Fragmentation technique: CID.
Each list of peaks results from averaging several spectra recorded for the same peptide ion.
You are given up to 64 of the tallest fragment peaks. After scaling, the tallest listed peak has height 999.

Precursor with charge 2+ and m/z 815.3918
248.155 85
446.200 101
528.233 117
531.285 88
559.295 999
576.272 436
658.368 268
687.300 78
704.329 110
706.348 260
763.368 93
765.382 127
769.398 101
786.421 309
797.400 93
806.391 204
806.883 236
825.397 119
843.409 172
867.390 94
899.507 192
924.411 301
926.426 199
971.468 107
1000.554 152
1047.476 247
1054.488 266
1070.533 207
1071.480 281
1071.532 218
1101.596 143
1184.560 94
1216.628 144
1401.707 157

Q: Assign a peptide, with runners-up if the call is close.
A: KGEMLFGYQPC[+57.0215]ATK
Estimated confidence: 0.99
Not ruled out: none in contention

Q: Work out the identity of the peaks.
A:
m/z 576.272: y5
m/z 924.411: y8
m/z 1071.480: y9
m/z 1054.488: b9
m/z 706.348: b6
m/z 926.426: b8
m/z 704.329: y6
m/z 446.200: b4
m/z 1184.560: y10
m/z 867.390: y7
m/z 763.368: b7
m/z 248.155: y2
m/z 687.300: y6-NH3